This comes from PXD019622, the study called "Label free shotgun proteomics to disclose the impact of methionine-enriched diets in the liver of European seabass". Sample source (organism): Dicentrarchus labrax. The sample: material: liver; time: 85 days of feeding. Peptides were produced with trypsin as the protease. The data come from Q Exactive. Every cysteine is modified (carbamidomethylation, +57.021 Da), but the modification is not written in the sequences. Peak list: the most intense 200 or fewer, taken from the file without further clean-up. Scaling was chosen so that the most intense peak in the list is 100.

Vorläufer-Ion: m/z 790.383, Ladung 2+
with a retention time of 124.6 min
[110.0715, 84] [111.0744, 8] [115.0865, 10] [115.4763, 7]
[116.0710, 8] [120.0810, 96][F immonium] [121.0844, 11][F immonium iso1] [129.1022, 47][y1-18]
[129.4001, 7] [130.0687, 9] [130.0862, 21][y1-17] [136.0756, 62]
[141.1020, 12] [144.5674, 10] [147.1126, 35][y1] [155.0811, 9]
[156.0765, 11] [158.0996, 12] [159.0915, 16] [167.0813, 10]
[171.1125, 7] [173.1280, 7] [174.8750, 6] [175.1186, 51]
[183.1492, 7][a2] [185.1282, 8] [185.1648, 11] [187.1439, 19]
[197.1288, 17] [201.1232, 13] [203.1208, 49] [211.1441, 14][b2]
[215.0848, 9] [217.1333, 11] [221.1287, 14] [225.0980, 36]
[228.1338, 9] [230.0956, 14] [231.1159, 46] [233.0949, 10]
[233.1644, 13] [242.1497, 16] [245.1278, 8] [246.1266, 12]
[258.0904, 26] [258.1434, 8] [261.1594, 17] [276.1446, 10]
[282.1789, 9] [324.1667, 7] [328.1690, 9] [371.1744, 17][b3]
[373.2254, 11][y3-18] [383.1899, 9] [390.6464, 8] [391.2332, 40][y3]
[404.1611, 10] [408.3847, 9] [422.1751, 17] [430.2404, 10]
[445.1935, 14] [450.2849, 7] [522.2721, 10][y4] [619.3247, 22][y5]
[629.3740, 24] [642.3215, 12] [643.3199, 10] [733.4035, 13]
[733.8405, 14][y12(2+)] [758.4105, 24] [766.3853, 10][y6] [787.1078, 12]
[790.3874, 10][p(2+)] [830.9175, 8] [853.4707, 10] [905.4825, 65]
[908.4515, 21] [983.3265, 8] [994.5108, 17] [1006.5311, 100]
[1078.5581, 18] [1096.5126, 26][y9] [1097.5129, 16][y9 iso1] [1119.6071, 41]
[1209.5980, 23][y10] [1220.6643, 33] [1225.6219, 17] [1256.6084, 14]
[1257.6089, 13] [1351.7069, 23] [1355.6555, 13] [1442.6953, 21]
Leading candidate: IPCLSNEFPMPFK
Probability correct: 0.90
Alternative assignments: -
Molecular formula: C73H110N16O19S2
Calculated monoisotopic mass: 1578.7575 Da
Intensity explained: 24%
Bonds covered: 9 of 12
Measured neutral mass: 1578.751 Da
Order not fixed by the main ion series: S5-E7, P11-F12